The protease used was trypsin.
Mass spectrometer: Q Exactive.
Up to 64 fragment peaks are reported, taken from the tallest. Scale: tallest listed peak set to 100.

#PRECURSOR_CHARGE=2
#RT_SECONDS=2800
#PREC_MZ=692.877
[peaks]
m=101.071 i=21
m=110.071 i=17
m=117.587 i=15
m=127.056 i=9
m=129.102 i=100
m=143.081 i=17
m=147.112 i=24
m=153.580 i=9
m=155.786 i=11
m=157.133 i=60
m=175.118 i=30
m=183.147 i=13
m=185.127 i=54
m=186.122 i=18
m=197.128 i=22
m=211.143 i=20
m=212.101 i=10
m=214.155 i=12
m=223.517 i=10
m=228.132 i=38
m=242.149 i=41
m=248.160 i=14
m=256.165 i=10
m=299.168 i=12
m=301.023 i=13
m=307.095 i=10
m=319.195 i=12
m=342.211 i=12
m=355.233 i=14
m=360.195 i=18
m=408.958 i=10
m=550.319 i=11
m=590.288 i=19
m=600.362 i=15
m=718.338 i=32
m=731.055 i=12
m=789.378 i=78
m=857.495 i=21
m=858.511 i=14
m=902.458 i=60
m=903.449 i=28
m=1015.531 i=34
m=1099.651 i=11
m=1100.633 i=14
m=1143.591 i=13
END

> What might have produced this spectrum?
AAVQLLAQTEGAGR (confidence 99%)

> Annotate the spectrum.
101.07 -> immonium Q | 143.08 -> b(2) | 175.12 -> y(1) | 214.16 -> a(3) | 242.15 -> b(3) | 299.17 -> int AVQ | 355.23 -> int QLL | 360.20 -> y(4) | 590.29 -> y(6) | 718.34 -> y(7) | 789.38 -> y(8) | 902.46 -> y(9) | 1015.53 -> y(10) | 1143.59 -> y(11)

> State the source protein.
UDP-N-acetylmuramoyl-tripeptide--D-alanyl-D-alanine ligase (murF, A0A0K2G873), residues 360 to 373.

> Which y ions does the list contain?
y1, y4, y6, y7, y8, y9, y10 and y11.

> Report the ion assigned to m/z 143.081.
Ion b(2) is the peak at m/z 143.081: the first 2 residues (AA), charge 1+.